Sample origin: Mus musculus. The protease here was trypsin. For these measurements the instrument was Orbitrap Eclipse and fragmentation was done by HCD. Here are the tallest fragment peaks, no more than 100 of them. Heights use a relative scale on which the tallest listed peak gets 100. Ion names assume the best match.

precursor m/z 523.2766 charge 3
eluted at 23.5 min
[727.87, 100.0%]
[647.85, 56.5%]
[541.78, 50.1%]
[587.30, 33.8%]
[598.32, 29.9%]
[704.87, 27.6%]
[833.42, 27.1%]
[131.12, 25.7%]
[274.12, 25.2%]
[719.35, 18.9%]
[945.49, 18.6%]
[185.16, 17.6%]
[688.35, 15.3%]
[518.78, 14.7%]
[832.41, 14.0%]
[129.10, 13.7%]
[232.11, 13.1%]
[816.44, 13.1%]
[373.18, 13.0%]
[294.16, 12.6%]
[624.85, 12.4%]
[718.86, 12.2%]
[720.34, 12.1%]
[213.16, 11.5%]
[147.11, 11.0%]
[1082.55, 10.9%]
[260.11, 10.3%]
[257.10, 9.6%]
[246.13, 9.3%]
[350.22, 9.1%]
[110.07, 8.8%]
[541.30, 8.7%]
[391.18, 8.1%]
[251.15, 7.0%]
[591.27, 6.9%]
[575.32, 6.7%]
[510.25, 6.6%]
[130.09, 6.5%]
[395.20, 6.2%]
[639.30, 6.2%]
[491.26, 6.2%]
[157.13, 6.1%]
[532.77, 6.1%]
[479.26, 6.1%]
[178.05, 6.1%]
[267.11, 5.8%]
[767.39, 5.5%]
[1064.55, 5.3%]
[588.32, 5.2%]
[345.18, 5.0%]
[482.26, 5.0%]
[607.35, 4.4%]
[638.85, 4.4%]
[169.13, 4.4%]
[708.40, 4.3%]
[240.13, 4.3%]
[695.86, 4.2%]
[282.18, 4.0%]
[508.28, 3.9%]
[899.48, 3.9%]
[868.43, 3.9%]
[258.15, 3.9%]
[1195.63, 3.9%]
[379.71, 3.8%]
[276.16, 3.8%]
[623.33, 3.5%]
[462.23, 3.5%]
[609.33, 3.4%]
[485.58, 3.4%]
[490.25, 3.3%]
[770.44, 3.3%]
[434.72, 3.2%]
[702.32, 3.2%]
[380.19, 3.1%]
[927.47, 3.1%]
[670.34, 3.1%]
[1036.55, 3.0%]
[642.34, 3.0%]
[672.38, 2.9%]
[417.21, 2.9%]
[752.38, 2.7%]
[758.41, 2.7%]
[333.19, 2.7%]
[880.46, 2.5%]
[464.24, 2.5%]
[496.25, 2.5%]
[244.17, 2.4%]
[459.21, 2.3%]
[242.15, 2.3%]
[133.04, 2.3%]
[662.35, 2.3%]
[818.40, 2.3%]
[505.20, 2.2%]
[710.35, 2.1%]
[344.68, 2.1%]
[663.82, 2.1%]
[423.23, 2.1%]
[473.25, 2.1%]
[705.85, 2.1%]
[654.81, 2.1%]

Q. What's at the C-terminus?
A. Lysine (K)

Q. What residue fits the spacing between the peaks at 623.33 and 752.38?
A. Difference 129.05, in line with glutamate (E) (residue mass 129.04).

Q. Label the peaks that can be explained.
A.
147.11 y1
276.16 y2
391.18 y3
490.25 y4
587.30 y5
294.16 y5²⁺
688.35 y6
344.68 y6²⁺
816.44 y7
945.49 y8
473.25 y8²⁺
1082.55 y9
541.78 y9²⁺
1195.63 y10
598.32 y10²⁺
647.85 y11²⁺
727.87 y12²⁺
485.58 y12³⁺
274.12 b2
623.33 b5
752.38 b6
880.46 b7
491.26 b8²⁺
129.10 y1-H2O
130.09 y1-NH3
258.15 y2-H2O
670.34 y6-H2O
927.47 y8-H2O
464.24 y8-H2O²⁺
1064.55 y9-H2O
532.77 y9-H2O²⁺
638.85 y11-H2O²⁺
718.86 y12-H2O²⁺
482.26 b8-H2O²⁺
246.13 a2
185.16 internal-VL-CO
213.16 internal-VL
232.11 internal-C[Carbamidomethyl]V-CO
251.15 internal-LH
260.11 internal-C[Carbamidomethyl]V
267.11 internal-HE
350.22 internal-VLH
380.19 internal-LHE
479.26 internal-VLHE
496.25 internal-HEKT
510.25 internal-C[Carbamidomethyl]VLH
110.07 Imm-H
133.04 Imm-C(cam)

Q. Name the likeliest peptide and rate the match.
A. LC[Carbamidomethyl]VLHEKTPVS[Formyl]EK
Confidence: highly likely